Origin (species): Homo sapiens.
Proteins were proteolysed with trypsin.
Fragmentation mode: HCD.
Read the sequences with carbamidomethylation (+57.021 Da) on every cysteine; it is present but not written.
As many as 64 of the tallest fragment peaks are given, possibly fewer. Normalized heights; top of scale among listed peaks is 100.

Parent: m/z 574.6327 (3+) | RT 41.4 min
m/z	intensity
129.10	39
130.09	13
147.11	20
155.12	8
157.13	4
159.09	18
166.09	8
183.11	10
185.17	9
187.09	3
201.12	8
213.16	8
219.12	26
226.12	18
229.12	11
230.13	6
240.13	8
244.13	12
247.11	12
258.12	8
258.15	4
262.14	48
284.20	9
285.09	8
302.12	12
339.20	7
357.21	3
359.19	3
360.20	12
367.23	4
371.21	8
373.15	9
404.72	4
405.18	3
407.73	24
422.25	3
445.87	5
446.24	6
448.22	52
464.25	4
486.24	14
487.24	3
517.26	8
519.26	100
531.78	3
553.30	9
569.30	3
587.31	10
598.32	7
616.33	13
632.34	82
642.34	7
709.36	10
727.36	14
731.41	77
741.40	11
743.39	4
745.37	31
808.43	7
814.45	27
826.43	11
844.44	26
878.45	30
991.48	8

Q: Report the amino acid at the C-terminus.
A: Lysine, i.e. K.

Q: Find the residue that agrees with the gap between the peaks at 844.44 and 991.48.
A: The gap is 147.04, which matches methionine (M) with oxidation, residue mass 147.04.

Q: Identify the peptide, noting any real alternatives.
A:
1. LDKETTGVM[Oxidation]VLAWDK 0.99

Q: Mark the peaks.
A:
  519.26 y4+
  632.34 y5+
  731.41 y6+
  448.22 y3+
  262.14 y2+
  129.10 y1-H2O+
  745.37 b7+
  878.45 y7+
  814.45 y7-CH4SO+
  219.12 VM[Oxidation]-CO internal
  844.44 b8+
  147.11 y1+
  159.09 Imm-W
  727.36 b7-H2O+
  130.09 y1-NH3+
  247.11 VM[Oxidation] internal
  244.13 y2-H2O+
  360.20 M[Oxidation]VL internal
  302.12 WD internal
  826.43 b8-H2O+
  229.12 b2+
  587.31 b5+
  553.30 precursor-CH4SO+++
  284.20 VLA internal
  373.15 AWD internal
  185.17 VL-CO internal
  213.16 VL internal
  201.12 a2+
  991.48 b9+
  240.13 KE-H2O internal
  258.12 AW internal
  339.20 b3-H2O+
  230.13 AW-CO internal
  258.15 KE internal
  569.30 b5-H2O+
  359.19 KET internal
  357.21 b3+
  487.24 b9-H2O++
  405.18 TGVM[Oxidation] internal

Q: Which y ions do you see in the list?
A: y1, y2, y3, y4, y5, y6 and y7.